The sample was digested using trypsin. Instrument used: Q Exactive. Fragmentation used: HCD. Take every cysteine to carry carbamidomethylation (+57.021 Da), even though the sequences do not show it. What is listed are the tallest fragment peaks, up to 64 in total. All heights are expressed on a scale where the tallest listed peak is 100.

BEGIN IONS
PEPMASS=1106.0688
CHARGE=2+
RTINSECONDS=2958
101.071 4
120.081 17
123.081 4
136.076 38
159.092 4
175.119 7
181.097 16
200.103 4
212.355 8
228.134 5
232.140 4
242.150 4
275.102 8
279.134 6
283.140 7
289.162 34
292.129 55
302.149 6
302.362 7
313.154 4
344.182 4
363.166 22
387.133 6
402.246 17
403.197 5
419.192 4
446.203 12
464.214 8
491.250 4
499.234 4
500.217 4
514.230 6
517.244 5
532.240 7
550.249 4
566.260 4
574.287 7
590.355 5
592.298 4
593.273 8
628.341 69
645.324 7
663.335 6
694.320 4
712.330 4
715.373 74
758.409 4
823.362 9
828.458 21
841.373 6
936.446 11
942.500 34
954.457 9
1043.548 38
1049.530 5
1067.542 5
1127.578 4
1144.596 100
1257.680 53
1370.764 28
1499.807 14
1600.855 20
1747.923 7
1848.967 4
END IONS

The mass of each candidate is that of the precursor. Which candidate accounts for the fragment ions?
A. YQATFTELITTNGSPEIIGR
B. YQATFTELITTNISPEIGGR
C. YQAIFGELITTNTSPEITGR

Pick B, YQATFTELITTNISPEIGGR. Series b and y, matched ions: 19 for A, 23 for B and 5 for C.

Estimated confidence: high
Fragment matches: 175.119 (y1), 232.140 (y2), 289.162 (y3), 402.246 (y4), 628.341 (y6), 715.373 (y7), 828.458 (y8), 942.500 (y9), 1043.548 (y10), 1144.596 (y11), 1257.680 (y12), 1370.764 (y13), 1499.807 (y14), 1600.855 (y15), 1747.923 (y16), 1848.967 (y17), 292.129 (b2), 363.166 (b3), 464.214 (b4), 712.330 (b6), 841.373 (b7), 954.457 (b8), 1067.542 (b9), 1127.578 (y11-17), 275.102 (b2-17), 446.203 (b4-18), 593.273 (b5-18), 694.320 (b6-18), 823.362 (b7-18), 936.446 (b8-18), 1049.530 (b9-18), 200.103 (int QA), 228.134 (int NI), 344.182 (int TEL), 491.250 (int FTEL), 101.071 (imm(Q)), 120.081 (imm(F)), 136.076 (imm(Y))